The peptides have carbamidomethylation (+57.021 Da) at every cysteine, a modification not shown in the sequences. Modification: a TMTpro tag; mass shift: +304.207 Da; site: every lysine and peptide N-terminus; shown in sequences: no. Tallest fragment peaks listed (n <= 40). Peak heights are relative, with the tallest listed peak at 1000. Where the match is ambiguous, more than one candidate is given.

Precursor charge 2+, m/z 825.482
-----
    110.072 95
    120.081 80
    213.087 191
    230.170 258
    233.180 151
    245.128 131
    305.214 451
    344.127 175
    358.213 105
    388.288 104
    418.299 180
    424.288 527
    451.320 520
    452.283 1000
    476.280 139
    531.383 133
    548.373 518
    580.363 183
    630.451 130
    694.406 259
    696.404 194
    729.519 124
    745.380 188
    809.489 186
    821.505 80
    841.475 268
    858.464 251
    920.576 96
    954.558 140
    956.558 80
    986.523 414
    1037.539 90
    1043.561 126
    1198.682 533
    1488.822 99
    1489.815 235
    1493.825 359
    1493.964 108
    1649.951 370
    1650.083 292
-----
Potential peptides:
1) FPFLFNEK | high, 99%
Elemental formula: C69[13C]14H122N12[15N]4O18
Organism: Python bivittatus
Observed mass: 1648.949 Da
What each peak is: F immonium = 120.081, internal-PF = 245.128, cleaved tag = 305.214, internal-PFL = 358.213, a1 = 424.288, y1 = 451.320, b1 = 452.283, y2 = 580.363, y3 = 694.406, b3 = 696.404, b4 = 809.489, y4 = 841.475, y5 = 954.558, b5 = 956.558, y7 = 1198.682, p = 1649.951

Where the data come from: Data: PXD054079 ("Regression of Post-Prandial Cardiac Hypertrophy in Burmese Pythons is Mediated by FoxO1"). The analysed material came from Python bivittatus. Sample conditions: material: heart ventricle tissue; mixed: pooled feeding timepoints (TMT multiplex). Protease used: trypsin. Measured on Q Exactive HF-X. Note that fragments of known charge are reported as if singly charged.